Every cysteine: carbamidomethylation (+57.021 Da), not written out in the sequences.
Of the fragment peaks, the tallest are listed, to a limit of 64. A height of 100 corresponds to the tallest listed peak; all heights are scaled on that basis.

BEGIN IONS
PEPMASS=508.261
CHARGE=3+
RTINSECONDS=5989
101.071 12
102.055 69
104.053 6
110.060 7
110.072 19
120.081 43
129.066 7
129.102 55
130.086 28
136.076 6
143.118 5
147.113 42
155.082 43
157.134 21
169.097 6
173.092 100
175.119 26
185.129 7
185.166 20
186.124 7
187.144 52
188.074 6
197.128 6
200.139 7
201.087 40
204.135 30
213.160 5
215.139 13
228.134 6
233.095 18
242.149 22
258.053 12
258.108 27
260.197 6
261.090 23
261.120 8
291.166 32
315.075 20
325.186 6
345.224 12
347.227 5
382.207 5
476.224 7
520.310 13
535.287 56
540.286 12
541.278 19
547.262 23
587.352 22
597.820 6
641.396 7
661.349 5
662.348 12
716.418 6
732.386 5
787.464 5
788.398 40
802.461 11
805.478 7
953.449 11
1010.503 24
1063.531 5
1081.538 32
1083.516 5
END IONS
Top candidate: AEGAIAGFRDPFSGK
Confidence in the match: 99%
Formula: C68H103N19O21 | Calculated mass: 1521.7576 Da | Bonds covered: 9 of 14 | From protein: Epiplakin (EPPK1, P58107) | Position in protein: 1004-1018
Explained peaks: 101.071 [GA-CO internal], 102.055 [immonium E], 120.081 [immonium F], 129.066 [GA internal], 129.102 [y1-H2O], 130.086 [y1-NH3], 147.113 [y1], 157.134 [AI-CO internal], 173.092 [a2], 185.129 [AI internal], 186.124 [y2-H2O], 201.087 [b2], 204.135 [y2], 242.149 [GAI internal], 258.108 [b3], 291.166 [y3], 476.224 [GFRD internal], 535.287 [y5], 541.278 [y10 2+], 597.820 [y11 2+], 788.398 [y7-H2O], 1010.503 [y9], 1063.531 [y10-H2O], 1081.538 [y10]

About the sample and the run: Source organism: Homo sapiens. The sample: strain: ZR-75-1; material: cultured breast cancer cells; health: breast carcinoma cell line; method: label-free LC-MS/MS, Q Exactive. For digestion, trypsin was used. Spectra were acquired by HCD fragmentation.